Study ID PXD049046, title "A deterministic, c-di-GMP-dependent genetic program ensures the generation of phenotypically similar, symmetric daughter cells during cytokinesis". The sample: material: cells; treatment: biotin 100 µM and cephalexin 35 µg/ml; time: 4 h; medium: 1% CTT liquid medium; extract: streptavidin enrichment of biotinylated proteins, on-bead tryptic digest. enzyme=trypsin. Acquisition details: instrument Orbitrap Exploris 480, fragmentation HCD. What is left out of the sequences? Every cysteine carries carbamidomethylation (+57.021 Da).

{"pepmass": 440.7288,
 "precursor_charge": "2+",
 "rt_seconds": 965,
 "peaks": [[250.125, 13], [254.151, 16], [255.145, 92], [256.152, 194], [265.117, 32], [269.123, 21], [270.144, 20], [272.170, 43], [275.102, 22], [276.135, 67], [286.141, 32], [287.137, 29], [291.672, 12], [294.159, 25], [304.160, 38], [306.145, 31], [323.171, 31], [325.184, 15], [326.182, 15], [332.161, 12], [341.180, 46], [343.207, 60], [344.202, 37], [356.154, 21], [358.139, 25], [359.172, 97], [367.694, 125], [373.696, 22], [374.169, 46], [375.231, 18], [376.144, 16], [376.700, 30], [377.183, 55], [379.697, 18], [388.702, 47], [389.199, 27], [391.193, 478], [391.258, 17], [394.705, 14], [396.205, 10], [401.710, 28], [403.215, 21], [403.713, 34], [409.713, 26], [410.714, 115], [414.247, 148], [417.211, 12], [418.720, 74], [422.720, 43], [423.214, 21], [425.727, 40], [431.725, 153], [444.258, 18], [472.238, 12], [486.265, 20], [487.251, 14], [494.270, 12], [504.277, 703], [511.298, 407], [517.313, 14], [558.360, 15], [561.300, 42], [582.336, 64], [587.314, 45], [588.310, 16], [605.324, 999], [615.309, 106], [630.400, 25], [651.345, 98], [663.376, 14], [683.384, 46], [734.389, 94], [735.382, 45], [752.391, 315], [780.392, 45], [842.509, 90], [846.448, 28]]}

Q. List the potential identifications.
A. GAFTISER (confident, 99%)

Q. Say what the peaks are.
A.
mz,ion
276.14,b3
287.14,y2-NH3
294.16,y5-H2O^2+
304.16,y2
359.17,b4-H2O
367.69,y6-H2O^2+
374.17,y3-NH3
376.70,y6^2+
377.18,b4
391.19,y3
403.22,y7-H2O^2+
431.73,prec-H2O^2+
486.27,y4-H2O
487.25,y4-NH3
504.28,y4
587.31,y5-H2O
605.32,y5
734.39,y6-H2O
752.39,y6

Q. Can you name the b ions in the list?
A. b3 and b4.

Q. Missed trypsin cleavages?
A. Zero missed sites.